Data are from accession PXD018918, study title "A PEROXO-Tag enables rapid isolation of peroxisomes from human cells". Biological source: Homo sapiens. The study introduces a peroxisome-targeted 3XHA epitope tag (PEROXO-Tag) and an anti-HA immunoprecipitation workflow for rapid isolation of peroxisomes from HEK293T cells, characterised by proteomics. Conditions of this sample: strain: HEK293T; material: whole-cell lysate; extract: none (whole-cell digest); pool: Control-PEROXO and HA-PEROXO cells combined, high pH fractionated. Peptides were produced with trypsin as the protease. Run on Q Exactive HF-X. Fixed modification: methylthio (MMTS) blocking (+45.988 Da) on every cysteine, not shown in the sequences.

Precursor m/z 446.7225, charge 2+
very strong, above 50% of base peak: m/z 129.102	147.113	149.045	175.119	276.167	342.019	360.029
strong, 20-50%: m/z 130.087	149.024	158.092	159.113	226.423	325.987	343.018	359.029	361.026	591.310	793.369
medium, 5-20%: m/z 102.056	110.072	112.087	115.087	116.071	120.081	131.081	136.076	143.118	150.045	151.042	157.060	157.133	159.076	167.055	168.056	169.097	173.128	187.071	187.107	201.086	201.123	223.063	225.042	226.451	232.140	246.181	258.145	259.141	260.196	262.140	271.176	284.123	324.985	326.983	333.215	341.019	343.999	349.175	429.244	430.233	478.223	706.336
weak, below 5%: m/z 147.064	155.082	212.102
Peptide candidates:
  VSDLSDTR 0.99
Mods: none; Theoretical neutral mass: 891.4298 Da; Precursor mass error: +0.8 ppm; Share of listed intensity explained: 26%; Bonds covered: 6 of 7; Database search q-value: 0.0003; Stretches of unproven order: S5-D6
Assignments:
| m/z | ion |
|---|---|
| 112.087 | Imm-R-NH3 |
| 158.092 | y1-NH3 |
| 159.113 | a2 |
| 169.097 | b2-H2O |
| 175.119 | y1 |
| 187.107 | b2 |
| 259.141 | y2-NH3 |
| 276.167 | y2 |
| 284.123 | b3-H2O |
| 478.223 | y4 |
| 591.310 | y5 |
| 706.336 | y6 |
| 793.369 | y7 |